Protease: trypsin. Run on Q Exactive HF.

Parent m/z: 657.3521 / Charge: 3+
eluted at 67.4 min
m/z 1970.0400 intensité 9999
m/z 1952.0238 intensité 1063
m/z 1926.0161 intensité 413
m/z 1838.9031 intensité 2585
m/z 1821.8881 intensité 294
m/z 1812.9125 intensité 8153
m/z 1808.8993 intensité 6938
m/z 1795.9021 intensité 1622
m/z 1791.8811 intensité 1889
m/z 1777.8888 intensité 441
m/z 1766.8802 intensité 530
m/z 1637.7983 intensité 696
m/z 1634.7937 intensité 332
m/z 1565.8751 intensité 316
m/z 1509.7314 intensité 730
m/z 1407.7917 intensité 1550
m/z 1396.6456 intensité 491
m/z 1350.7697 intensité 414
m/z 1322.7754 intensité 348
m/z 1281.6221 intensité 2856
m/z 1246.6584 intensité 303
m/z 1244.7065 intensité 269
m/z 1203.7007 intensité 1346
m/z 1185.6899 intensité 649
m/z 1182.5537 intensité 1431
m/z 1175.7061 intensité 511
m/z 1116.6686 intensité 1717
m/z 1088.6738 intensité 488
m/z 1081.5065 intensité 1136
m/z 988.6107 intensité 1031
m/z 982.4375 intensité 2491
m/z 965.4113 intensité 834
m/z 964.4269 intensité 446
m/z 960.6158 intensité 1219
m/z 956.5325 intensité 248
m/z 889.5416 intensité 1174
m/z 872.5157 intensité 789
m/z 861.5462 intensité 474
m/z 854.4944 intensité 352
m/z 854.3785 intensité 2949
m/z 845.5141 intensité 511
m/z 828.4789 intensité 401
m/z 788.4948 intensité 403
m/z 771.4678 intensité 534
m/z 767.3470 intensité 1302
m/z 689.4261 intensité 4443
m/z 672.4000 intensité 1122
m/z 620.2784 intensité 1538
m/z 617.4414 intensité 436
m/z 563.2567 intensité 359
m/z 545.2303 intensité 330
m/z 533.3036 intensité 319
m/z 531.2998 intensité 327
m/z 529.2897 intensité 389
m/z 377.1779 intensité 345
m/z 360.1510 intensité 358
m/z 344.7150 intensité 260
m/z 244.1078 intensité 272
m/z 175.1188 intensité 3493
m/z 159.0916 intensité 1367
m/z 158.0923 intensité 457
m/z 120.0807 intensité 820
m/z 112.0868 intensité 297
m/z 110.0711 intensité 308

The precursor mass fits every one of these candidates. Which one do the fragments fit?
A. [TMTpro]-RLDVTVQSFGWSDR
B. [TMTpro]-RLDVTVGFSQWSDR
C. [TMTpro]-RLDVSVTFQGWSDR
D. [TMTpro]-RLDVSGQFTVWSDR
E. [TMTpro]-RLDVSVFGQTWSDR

Answer: A
b and y ions that find a matching peak: 20 for A, 15 for B, 13 for C, 11 for D and 11 for E.

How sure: very strong
Identified fragments: 1970.0400 is parent, 689.4261 is b3, 175.1188 is y1, 854.3785 is y7, 1281.6221 is y11, 982.4375 is y8, 1116.6686 is b7, 1407.7917 is b10, 620.2784 is y5, 1182.5537 is y10, 159.0916 is immonium W, 1203.7007 is b8, 767.3470 is y6, 960.6158 is a6, 889.5416 is b5, 1081.5065 is y9, 672.4000 is b3-NH3, 988.6107 is b6, 965.4113 is y8-NH3, 120.0807 is immonium F, 872.5157 is b5-NH3, 1509.7314 is y13, 1185.6899 is b8-H2O, 771.4678 is b4-NH3, 1175.7061 is a8, 1396.6456 is y12, 1088.6738 is a7, 861.5462 is a5, 158.0923 is y1-NH3, 964.4269 is y8-H2O, 1350.7697 is b9, 788.4948 is b4, 563.2567 is y4, 360.1510 is y3-NH3, 1322.7754 is a9, 377.1779 is y3, 112.0868 is immonium R-NH3, 244.1078 is internal GW